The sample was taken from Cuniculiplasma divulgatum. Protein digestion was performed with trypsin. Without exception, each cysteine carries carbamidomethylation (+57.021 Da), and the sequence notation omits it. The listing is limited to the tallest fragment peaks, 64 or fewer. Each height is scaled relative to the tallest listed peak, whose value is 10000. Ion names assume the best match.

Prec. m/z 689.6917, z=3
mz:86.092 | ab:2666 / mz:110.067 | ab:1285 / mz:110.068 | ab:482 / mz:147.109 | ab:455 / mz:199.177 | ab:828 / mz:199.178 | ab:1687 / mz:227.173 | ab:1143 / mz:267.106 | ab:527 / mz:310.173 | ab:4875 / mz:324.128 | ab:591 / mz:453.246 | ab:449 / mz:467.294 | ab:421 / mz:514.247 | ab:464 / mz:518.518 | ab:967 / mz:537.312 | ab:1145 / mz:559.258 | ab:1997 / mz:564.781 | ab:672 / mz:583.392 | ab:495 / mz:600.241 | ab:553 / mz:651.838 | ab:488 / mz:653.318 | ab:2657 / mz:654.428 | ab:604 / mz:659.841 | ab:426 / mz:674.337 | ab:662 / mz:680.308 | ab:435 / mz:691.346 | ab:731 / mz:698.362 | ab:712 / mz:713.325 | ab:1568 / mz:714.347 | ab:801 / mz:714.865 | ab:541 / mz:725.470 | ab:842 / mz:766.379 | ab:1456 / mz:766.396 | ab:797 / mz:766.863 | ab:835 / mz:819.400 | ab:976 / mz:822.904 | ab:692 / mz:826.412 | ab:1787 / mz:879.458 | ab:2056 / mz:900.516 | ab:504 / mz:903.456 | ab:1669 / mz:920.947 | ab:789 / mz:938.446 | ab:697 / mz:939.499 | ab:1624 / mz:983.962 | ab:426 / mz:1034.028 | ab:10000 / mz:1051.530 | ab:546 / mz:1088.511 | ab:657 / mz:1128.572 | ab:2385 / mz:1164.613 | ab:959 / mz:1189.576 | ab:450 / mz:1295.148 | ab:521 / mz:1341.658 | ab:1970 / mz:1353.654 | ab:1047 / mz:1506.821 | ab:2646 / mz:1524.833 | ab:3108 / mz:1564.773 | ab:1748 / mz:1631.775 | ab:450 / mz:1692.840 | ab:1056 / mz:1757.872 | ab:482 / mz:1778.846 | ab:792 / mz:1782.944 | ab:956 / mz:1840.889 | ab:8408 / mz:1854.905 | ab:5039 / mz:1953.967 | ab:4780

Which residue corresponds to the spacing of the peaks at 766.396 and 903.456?
The spacing of 137.060 matches histidine (H), whose residue mass is 137.059.

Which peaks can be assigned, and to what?
310.173 (y2 +YK), 653.318 (y5 +IDD), 766.396 (y6 +I), 903.456 (y7 +H), 1128.572 (y9 +PQ), 564.781 (y9²⁺), 1564.773 (y13), 1840.889 (y15 +FE), 920.947 (y15²⁺), 1953.967 (y16 +L), 227.173 (b2 +LL), 826.412 (b7), 939.499 (b8 +I), 1164.613 (b10 +PQ), 1757.872 (b15), 879.458 (b15²⁺), 1353.654 (y11-NH3), 199.178 (a2), 1034.028 (parent²⁺), 324.128 (EHG internal), 110.068 (imm H)

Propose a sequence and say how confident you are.
LLFEHGEIPQHIIDDYK
Confidence: 99%
Alternative assignments: none in contention